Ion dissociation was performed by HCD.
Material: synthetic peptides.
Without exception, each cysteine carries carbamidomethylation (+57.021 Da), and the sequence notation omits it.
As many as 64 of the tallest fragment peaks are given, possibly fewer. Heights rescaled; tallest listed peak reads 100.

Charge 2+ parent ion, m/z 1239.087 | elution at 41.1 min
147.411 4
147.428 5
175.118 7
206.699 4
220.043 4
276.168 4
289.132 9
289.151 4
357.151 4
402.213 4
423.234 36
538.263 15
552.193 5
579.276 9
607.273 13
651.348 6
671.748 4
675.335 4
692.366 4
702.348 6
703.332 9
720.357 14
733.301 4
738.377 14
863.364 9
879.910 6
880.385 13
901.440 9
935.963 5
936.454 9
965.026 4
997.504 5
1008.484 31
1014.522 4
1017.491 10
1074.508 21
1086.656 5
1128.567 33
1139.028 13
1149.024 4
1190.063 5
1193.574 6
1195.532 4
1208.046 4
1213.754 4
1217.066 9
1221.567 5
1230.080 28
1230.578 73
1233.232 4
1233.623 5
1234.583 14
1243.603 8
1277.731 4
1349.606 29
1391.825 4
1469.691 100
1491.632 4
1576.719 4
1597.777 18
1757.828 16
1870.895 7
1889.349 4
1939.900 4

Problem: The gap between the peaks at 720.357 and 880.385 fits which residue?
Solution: The gap comes to 160.028. The residue that fits is cysteine (C) with carbamidomethylation, residue mass 160.031.

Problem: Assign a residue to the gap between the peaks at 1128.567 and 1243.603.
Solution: Peak-to-peak difference 115.036; matches aspartate (D), residue mass 115.027.

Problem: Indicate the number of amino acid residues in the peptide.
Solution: It contains 20 residues.

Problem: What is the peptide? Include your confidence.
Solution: VTENYLCKPEDNIYSIDFTR
Match probability: 0.99

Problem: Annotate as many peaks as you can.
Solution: 175.12 y1+ | 276.17 y2+ | 289.13 int. CK | 423.23 y3+ | 538.26 y4+ | 579.28 a5+ | 607.27 b5+ | 651.35 y5+ | 692.37 a6+ | 702.35 b6-H2O+ | 703.33 b6-NH3+ | 720.36 b6+ | 738.38 y6+ | 863.36 b7-NH3+ | 880.39 b7+ | 901.44 y7+ | 935.96 y15++ | 997.50 y8-NH3+ | 1008.48 b8+ | 1014.52 y8+ | 1017.49 y16++ | 1074.51 y17++ | 1128.57 y9+ | 1139.03 y18++ | 1230.08 precursor-H2O++ | 1230.58 precursor-NH3++ | 1234.58 b10+ | 1243.60 y10+ | 1349.61 b11+ | 1469.69 y12+ | 1576.72 b13+ | 1597.78 y13+ | 1757.83 y14+ | 1870.90 y15+ | 1939.90 b16+